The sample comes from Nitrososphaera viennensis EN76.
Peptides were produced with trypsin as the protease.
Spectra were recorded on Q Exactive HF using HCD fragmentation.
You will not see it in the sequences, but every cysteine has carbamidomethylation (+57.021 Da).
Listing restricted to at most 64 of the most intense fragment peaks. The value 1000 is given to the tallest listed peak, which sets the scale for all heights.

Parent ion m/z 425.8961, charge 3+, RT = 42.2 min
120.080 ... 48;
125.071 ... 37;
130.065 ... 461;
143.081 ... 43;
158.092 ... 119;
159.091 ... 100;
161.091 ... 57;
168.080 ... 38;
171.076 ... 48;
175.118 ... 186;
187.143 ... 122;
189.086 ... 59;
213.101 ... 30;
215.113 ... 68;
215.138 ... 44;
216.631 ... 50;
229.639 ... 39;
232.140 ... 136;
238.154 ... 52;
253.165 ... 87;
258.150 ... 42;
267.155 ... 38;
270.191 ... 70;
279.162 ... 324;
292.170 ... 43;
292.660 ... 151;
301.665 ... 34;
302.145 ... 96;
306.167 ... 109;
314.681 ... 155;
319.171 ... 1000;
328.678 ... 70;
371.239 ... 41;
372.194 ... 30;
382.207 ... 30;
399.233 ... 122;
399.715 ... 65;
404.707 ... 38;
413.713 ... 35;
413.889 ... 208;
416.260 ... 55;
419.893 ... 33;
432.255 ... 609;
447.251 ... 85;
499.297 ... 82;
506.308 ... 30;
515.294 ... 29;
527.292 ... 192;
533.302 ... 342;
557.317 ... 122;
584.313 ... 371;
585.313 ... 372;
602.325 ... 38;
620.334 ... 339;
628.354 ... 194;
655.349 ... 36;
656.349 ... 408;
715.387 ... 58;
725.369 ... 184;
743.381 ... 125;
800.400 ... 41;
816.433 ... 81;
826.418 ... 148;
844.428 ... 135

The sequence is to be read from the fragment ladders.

The precursor sits at m/z 425.8961 with charge 3+, so the neutral mass is 1274.666 Da.

Series: y; read from: C-terminus; start: water plus a proton (19.018):
y1 175.118: +156.100 = R
y2 232.140: +57.022 = G
y3 319.171: +87.031 = S
y4 432.255: +113.084 = L/I
y5 533.302: +101.047 = T
y6 620.334: +87.032 = S
What remains between the final y ion and the whole peptide (MH+)? 655.34 = a gap, left open

b ions, from the N-terminus, starting at a proton (1.007):
b2 270.191: +269.184 = tentatively L/I + R, order unknown
b3 399.233: +129.042 = E
b4 585.313: +186.080 = W
b5 656.349: +71.036 = A
b6 743.381: +87.032 = S
b7 844.428: +101.047 = T

What the steps support is [gap 269.184]EWASTLSGR; they leave the rest open. L is written for L/I.

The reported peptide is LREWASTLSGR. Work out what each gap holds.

The gap of 269.184 is LR, calculated 269.185.
Calculated mass 1274.673 Da; observed 1274.666 Da.

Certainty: firm
Peak annotations:
158.092 → y1-NH3
159.091 → W immonium
161.091 → ST-CO internal
171.076 → ST-H2O internal
175.118 → y1
187.143 → TL-CO internal
189.086 → ST internal
215.113 → y2-NH3
215.138 → TL internal
216.631 → y4++
232.140 → y2
253.165 → b2-NH3
258.150 → y5-H2O++
267.155 → y5++
270.191 → b2
301.665 → y6-H2O++
302.145 → y3-NH3
319.171 → y3
328.678 → b5++
371.239 → a3
372.194 → b6++
382.207 → b3-NH3
399.233 → b3
413.713 → b7-H2O++
419.893 → precursor-H2O+++
432.255 → y4
515.294 → y5-H2O
533.302 → y5
557.317 → a4
585.313 → b4
602.325 → y6-H2O
620.334 → y6
628.354 → a5
656.349 → b5
715.387 → a6
725.369 → b6-H2O
743.381 → b6
816.433 → a7
826.418 → b7-H2O
844.428 → b7